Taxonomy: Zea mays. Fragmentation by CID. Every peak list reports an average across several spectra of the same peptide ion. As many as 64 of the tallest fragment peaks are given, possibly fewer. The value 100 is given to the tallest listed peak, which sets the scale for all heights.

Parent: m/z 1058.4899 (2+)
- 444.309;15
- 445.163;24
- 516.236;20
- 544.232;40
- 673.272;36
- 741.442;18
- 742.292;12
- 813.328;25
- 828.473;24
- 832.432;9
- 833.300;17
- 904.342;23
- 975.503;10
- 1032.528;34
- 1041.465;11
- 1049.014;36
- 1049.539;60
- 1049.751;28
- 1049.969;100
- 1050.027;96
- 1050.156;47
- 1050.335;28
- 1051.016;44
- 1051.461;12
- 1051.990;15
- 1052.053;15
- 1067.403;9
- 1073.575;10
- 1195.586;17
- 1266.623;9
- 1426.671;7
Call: QFADVEC[+57.0215]AYGM[+15.9949]SPAELLAK
Conf.: good, 90%
Other contenders: none found
PTMs: carbamidomethylation on C7 and oxidation on M11 | Calculated monoisotopic mass: 2114.9653 Da | Matched intensity: 44%
Identified fragments:
444.309	y4+
445.163	b4-NH3+
544.232	b5-NH3+
673.272	b6-NH3+
741.442	y7+
828.473	y8+
833.300	b7-NH3+
904.342	b8-NH3+
975.503	y9+
1032.528	y10+
1049.969	prec-NH3++
1067.403	b9-NH3+
1195.586	y11+
1266.623	y12+